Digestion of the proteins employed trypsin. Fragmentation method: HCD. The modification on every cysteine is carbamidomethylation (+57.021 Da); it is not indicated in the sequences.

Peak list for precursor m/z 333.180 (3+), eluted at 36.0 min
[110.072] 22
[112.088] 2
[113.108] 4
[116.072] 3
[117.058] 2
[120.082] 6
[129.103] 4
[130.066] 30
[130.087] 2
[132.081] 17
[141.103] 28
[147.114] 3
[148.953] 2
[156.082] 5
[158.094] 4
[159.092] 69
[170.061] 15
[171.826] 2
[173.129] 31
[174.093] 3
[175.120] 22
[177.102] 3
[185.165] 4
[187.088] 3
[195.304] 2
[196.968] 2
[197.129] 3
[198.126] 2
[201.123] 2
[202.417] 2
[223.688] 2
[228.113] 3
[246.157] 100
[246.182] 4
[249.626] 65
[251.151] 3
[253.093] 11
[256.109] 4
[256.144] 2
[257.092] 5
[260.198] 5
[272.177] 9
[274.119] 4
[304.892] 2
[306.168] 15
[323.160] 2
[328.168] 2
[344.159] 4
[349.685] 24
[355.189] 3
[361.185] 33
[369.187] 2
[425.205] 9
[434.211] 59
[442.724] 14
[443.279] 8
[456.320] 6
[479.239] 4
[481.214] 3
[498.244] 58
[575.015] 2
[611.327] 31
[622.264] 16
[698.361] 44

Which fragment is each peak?
- 175.12: y1+ +R
- 246.16: y2+ +A
- 361.19: y3+ +D
- 498.24: y4+ +H
- 249.63: y4++
- 611.33: y5+ +L
- 306.17: y5++
- 698.36: y6+ +S
- 349.69: y6++
- 442.72: y7++ +W
- 158.09: y1-NH3+
- 344.16: y3-NH3+
- 481.21: y4-NH3+
- 434.21: y7-NH3++
- 272.18: a2+
- 173.13: int(SL-CO)
- 201.12: int(SL)
- 251.15: int(LH)
- 253.09: int(HD)
- 256.11: int(WS-H2O)
- 274.12: int(WS)
- 110.07: immonium H
- 112.09: immonium R-NH3
- 159.09: immonium W

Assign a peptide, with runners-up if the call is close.
IWSLHDAR
Probability correct: 0.99

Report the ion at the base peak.
mz=246.157; ion=y2+; description=the last 2 residues (AR), charge 1+

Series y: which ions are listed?
y1, y2, y3, y4, y5, y6 and y7.

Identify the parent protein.
DDB1- and CUL4-associated factor 4 (DCAF4, Q8WV16), residues 440 to 447.